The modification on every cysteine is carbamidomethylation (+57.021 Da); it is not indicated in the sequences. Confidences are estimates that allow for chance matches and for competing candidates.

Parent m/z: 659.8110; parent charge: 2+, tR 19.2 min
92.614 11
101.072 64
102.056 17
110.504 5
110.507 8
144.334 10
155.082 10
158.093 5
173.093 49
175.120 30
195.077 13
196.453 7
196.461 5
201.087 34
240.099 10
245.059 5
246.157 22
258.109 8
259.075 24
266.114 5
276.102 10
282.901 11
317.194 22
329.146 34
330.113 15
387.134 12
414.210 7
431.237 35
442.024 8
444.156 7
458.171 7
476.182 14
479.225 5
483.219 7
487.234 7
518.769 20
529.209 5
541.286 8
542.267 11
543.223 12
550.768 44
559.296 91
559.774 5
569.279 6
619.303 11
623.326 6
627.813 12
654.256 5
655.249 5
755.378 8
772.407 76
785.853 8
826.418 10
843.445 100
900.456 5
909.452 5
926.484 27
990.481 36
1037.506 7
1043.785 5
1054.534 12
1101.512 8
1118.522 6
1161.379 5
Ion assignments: imm(Q) 101.072; imm(E) 102.056; y1-NH3 158.093; a2 173.093; y1 175.120; b2 201.087; EQ-H2O internal 240.099; y2 246.157; EQ internal 258.109; QM(ox) internal 276.102; y3 317.194; b3 329.146; y4-NH3 414.210; y4 431.237; b4-H2O 458.171; b4 476.182; b5-CH4SO 483.219; y9-NH3^2 487.234; b5-H2O 529.209; y5-NH3 542.267; y5 559.296; y10^2 559.774; precursor-CH4SO^2 627.813; y7-NH3 755.378; y7 772.407; y8-NH3 826.418; y8 843.445; y9-CH4SO 926.484; y9 990.481; y10-CH4SO 1054.534; y10-NH3 1101.512
Plausible peptides:
* AEQM(ox)ANVQNAAR, almost certain
Molecular formula: C51H87N19O20S; Calculated monoisotopic mass: 1317.6095 Da; Cleavages seen: 9 of 11; Organism: Sparus aurata; Precursor neutral mass: 1317.607 Da; Order taken from the database: A1-E2, N6-V7

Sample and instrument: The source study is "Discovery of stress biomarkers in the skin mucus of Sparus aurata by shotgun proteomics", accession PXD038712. Source species: Sparus aurata. Recorded for this sample: material: skin mucus; treatment: repeated net-handling. Enzyme: trypsin. Mass spectrometer used: Q Exactive.